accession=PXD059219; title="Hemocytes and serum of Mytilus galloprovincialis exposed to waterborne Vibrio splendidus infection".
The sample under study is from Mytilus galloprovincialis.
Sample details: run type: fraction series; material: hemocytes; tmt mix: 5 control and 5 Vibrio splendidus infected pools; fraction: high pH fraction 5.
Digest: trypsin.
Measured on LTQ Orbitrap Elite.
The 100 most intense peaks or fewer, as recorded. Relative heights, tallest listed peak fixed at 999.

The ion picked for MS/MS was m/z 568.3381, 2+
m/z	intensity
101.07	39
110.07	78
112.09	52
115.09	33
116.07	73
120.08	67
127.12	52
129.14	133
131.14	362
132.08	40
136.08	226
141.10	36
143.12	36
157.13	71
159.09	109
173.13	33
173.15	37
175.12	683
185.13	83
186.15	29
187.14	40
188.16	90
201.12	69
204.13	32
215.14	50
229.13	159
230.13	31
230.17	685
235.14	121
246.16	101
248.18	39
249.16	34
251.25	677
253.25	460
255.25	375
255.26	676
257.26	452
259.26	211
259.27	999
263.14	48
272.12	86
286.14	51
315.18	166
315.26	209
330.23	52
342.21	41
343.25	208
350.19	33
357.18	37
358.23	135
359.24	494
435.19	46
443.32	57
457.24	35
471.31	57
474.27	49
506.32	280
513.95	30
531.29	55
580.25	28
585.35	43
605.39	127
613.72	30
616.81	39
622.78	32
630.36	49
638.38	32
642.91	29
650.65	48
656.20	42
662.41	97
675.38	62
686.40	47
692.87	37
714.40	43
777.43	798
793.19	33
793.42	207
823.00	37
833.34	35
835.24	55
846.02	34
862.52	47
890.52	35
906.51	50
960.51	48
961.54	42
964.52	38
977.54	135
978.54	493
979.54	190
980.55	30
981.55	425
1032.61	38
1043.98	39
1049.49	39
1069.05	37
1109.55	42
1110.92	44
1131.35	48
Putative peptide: (tmt)-LYVGDLAR (0.99)
Precursor mass error: +1.5 ppm
Intensity explained: 40%
Bond coverage: 7 of 7
Organism: Mytilus galloprovincialis
Measured neutral mass: 1134.662 Da
Order taken from the database: none
Peak labels: y1+ = 175.12, y2+ = 246.16, y3+ = 359.24, y4+ = 474.27, y5+ = 531.29, y6+ = 630.36, y7+ = 793.42, b1+ = 343.25, b2+ = 506.32, b3+ = 605.39, b4+ = 662.41, b5+ = 777.43, b6+ = 890.52, y2-NH3+ = 229.13, y3-NH3+ = 342.21, y4-NH3+ = 457.24, a1+ = 315.26, a6+ = 862.52, internal VGD = 272.12, internal GDL = 286.14, internal GDLA = 357.18, internal YVGD = 435.19, imm. R-NH3 = 112.09, imm. Y = 136.08, tag ion = 230.17, tag reporter = 127.12, tag reporter = 129.14, tag reporter = 131.14, y2-NH3+ isotope = 230.13